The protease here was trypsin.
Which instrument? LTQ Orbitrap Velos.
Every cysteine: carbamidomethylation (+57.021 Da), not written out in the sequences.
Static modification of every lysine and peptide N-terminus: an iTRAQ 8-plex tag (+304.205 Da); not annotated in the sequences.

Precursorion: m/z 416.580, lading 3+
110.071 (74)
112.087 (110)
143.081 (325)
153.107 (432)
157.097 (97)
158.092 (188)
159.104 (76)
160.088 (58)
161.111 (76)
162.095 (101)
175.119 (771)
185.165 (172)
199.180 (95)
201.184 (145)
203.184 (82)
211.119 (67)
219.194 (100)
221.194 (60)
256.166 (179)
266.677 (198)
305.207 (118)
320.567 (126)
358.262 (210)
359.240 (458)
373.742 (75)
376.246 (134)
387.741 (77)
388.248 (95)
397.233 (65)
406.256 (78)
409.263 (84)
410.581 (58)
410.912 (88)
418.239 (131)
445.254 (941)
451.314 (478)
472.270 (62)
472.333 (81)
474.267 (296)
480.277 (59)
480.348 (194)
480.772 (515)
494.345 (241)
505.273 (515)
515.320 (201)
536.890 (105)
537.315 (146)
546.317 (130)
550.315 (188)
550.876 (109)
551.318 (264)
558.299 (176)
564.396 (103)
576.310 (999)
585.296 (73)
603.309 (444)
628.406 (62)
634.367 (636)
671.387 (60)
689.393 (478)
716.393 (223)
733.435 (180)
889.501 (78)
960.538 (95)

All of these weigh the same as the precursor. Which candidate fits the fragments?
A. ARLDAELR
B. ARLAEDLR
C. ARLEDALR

Candidate C, ARLEDALR. The b and y ion matches total 8 for A, 8 for B and 13 for C.

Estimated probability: 99%
Labelled peaks: 175.119 = y1 | 359.240 = y3 | 474.267 = y4 | 603.309 = y5 | 716.393 = y6 | 376.246 = b1 | 266.677 = b2(2+) | 387.741 = b4(2+) | 889.501 = b5 | 445.254 = b5(2+) | 960.538 = b6 | 480.772 = b6(2+) | 537.315 = b7(2+) | 158.092 = y1-17 | 585.296 = y5-18 | 515.320 = b2-17 | 628.406 = b3-17 | 410.581 = precursor-18(3+) | 410.912 = precursor-17(3+) | 112.087 = Imm-R-17